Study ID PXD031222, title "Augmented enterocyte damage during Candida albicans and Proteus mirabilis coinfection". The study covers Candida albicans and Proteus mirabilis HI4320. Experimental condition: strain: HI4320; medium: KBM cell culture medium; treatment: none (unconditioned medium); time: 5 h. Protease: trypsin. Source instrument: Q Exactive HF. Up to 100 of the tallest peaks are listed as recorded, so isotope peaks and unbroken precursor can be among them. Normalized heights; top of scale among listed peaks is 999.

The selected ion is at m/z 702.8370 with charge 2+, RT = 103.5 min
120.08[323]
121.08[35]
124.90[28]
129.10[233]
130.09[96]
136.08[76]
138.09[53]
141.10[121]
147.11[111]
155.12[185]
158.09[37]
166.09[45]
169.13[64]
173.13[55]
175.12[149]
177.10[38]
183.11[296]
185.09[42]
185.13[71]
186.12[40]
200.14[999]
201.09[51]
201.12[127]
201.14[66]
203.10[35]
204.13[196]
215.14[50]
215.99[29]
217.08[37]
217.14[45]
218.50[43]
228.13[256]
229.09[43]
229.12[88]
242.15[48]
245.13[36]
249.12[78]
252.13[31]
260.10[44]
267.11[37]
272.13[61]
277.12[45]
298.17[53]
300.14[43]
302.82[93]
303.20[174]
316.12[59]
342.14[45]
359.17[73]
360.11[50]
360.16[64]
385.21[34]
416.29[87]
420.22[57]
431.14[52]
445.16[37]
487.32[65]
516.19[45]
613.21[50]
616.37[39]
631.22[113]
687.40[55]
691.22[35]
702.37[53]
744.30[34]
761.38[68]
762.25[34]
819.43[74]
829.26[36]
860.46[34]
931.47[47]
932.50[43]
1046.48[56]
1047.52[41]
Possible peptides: {"NLMDDEAEALVGK": "very high"}
Intensity explained: 45% | Bond coverage: 10 of 12 | Order taken from the database: N1-L2, D5-E6
Explained peaks:
y(1)-H2O	129.10
y(1)-NH3	130.09
y(1)	147.11
y(2)-H2O	186.12
a(2)	200.14
a(2)+i	201.14
y(2)	204.13
b(2)	228.13
internal AEA	272.13
y(3)	303.20
internal DEA	316.12
b(3)	359.17
internal DDE	360.11
internal LMD	360.16
internal AEAL	385.21
y(4)	416.29
internal DDEA	431.14
internal DEAE	445.16
y(5)	487.32
y(6)	616.37
y(7)	687.40
y(9)	931.47